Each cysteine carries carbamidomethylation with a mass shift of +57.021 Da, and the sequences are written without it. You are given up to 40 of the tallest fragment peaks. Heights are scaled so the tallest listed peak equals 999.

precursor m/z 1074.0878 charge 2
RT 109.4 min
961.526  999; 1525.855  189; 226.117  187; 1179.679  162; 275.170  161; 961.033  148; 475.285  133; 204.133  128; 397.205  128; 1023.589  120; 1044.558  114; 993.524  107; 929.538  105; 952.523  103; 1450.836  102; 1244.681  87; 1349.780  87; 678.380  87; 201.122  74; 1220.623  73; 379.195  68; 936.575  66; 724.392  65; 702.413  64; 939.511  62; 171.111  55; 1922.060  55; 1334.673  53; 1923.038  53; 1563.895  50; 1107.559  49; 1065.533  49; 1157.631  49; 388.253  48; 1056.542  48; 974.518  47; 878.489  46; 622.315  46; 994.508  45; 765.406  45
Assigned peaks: int(LS) 201.12, y2 204.13, b2 226.12, y3 275.17, y4 388.25, int(PPTT) 397.21, y5 475.29, b6 622.32, y7 702.41, y9 929.54, y19-H2O^2 952.52, y19^2 961.53, y10 1044.56, y11 1157.63, y12 1244.68, y15 1525.86, y19 1922.06
Shortlist:
1. PQPPTTPALSLN(+0.98)NINISIAGK - 95%
Share of listed intensity explained: 61%
Bonds covered: 11 of 20
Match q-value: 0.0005
Observed mass: 2146.161 Da

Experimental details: Sample details: organism: Homo sapiens; material: dental calculus (archaeological). The peptides come from proteins digested with trypsin. Instrument: Q Exactive Plus, HCD.